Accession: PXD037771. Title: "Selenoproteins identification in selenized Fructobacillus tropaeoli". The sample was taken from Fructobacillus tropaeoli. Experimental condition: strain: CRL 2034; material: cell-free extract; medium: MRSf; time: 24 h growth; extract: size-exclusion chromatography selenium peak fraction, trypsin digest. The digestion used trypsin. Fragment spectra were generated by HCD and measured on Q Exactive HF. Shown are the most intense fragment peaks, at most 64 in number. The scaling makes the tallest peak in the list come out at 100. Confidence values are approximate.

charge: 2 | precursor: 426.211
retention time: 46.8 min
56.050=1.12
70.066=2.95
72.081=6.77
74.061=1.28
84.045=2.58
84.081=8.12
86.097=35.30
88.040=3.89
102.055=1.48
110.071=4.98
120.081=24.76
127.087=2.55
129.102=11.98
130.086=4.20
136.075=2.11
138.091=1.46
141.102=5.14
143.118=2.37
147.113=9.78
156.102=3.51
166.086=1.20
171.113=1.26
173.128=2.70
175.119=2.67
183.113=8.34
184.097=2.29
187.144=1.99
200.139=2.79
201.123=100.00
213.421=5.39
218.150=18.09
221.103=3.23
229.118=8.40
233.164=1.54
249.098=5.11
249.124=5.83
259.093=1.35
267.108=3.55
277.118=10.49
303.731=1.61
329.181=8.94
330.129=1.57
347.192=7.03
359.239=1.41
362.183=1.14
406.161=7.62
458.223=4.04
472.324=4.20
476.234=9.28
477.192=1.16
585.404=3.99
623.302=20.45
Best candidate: DLFEEAK 0.99
Modified residues: none
Cleavages seen: 5 of 6
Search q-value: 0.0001
Residues the ladder does not order: D1-L2
Explained peaks:
147.11: y1
218.15: y2
347.19: y3
476.23: y4
623.30: y5
229.12: b2
129.10: y1-H2O
130.09: y1-NH3
200.14: y2-H2O
329.18: y3-H2O
458.22: y4-H2O
88.04: a1
201.12: a2
249.12: int(FE-CO)
259.09: int(EE)
277.12: int(FE)
330.13: int(EEA)
406.16: int(FEE)
84.05: imm(E-H2O)
84.08: imm(K-NH3)
86.10: imm(L/I)
102.06: imm(E)
120.08: imm(F)